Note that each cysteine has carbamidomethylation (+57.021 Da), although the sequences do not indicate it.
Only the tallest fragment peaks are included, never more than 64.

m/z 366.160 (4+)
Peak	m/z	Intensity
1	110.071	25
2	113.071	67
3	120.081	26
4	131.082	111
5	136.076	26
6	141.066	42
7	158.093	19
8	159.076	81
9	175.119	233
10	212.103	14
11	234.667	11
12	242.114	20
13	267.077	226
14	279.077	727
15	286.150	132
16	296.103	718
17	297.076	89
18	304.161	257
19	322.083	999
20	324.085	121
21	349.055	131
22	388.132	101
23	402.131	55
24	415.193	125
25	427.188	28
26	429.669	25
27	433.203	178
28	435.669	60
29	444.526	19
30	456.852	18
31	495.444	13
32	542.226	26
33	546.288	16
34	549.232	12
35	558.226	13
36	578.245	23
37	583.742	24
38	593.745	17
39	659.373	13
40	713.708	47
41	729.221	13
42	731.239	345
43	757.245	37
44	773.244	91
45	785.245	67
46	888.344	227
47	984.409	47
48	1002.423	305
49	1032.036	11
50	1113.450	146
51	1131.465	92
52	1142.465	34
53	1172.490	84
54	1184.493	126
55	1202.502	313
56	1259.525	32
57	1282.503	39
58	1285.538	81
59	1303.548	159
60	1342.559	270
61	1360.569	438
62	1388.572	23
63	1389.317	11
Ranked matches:
* TGTAEMSSILEER, carrying a calcium ion in place of two protons (+37.947 Da) at an undetermined site, probability 0.90
Neutral mass: 1460.611 Da
Annotated peaks: y1 (175.119) | y2 (304.161) | y3 (433.203) | y4 (546.288) | y5 (659.373) | y9 (1131.465) | y10 (1202.502) | y11 (1303.548) | y12 (1360.569) | b2 (159.076) | y1-NH3 (158.093) | y2-H2O (286.150) | y3-H2O (415.193) | y9-H2O (1113.450) | y10-H2O (1184.493) | y11-H2O (1285.538) | y12-H2O (1342.559) | b2-H2O (141.066) | b3-H2O (242.114) | b8-H2O (785.245) | a2 (131.082)

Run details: Sampled organism(s): Homo sapiens. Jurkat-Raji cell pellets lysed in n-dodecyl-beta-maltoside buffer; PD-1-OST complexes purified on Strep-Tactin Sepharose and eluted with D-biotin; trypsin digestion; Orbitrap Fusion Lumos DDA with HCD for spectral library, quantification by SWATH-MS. The sample: strain: Jurkat T cells with Raji B cells; material: cell lysate; extract: Strep-Tactin affinity purification of PD-1 complexes. The peptides come from proteins digested with trypsin. MS instrument: Orbitrap Fusion Lumos. The software merged each recognised isotope cluster into one peak at charge 1.